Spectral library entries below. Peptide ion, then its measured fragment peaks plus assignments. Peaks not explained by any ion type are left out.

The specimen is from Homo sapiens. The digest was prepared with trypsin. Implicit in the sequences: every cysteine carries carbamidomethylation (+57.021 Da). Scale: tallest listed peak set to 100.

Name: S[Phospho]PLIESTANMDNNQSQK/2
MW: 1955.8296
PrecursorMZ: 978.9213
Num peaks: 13
491.223 34 b(4)
522.292 27 b(5)-H3PO4
620.268 11 b(5)
718.346 16 y(6)
815.370 12 y(7)-H2O
833.385 14 y(7)
879.384 16 b(8)
895.419 12 y(16)++
929.937 100 precursor-H3PO4++
964.427 12 y(8)
970.416 80 precursor-NH3++
1337.576 34 y(12)
1353.530 12 b(12)
Chance of being right: 99%